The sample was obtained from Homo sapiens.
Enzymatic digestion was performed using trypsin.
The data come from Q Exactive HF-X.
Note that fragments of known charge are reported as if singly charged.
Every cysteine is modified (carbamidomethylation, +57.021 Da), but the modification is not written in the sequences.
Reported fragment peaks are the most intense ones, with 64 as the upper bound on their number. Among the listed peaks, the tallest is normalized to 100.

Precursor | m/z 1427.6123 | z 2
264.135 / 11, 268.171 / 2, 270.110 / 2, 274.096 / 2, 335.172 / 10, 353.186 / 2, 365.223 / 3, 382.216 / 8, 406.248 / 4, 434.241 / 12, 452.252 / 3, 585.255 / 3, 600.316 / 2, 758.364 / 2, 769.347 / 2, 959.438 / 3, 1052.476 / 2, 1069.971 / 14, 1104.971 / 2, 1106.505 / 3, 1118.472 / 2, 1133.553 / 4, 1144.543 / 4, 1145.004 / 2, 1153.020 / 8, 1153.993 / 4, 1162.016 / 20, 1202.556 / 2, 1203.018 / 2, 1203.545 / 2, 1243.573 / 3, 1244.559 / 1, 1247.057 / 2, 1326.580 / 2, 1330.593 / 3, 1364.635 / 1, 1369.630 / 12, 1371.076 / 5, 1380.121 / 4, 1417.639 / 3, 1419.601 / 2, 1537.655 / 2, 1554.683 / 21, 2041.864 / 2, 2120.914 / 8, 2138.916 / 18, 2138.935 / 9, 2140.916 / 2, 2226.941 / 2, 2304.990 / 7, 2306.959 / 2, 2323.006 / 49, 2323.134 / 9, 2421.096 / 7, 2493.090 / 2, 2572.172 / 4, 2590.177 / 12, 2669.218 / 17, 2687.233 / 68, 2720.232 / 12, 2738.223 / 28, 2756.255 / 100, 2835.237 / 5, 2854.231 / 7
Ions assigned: 268.171 (y(2)), 382.216 (y(3)), 758.364 (y(6)), 959.438 (y(8)), 1106.505 (y(9)), 1243.573 (y(10)), 1330.593 (y(11)), 1417.639 (y(12)), 1554.683 (y(13)), 2041.864 (y(18)), 2138.916 (y(19)), 1069.971 (y(19)(2+)), 2323.006 (y(21)), 1162.016 (y(21)(2+)), 2493.090 (y(23)), 1247.057 (y(23)(2+)), 2590.177 (y(24)), 2687.233 (y(25)), 1537.655 (y(13)-NH3), 769.347 (y(13)-NH3(2+)), 2120.914 (y(19)-H2O), 1104.971 (y(20)-NH3(2+)), 2304.990 (y(21)-H2O), 1153.020 (y(21)-H2O(2+)), 1203.018 (y(22)-NH3(2+)), 2572.172 (y(24)-H2O), 2669.218 (y(25)-H2O), 264.135 (b(3)-H3PO4), 335.172 (b(4)-H3PO4), 434.241 (b(5)-H3PO4), 1202.556 (b(13)-H3PO4), 1419.601 (b(14)-H2O), 2226.941 (b(21)-NH3), 2854.231 (precursor), 365.223 (internal-PPAV), 452.252 (internal-PAVPS), 585.255 (internal-PPSSTD)
Peptide call: S[+79.9663]PPAVPSPPSSTDHSSHFSNFNDNSR[+6.0201]
Assignment confidence: 0.99
Modifications: phosphorylation on S1 and a heavy SILAC label on R26
Molecular formula: C111[13C]6H171N36O46P
Calculated monoisotopic mass: 2853.2087 Da
Precursor error: +0.5 ppm
Matched intensity: 59%
Cleavages seen: 15 of 25
From protein: Probable helicase with zinc finger domain (HELZ, P42694)
Protein's organism: Homo sapiens
Observed mass: 2853.210 Da
Residues the ladder does not order: A4-V5, P6-S7, P9-D13, S19-N20, F21-D23, S25-R26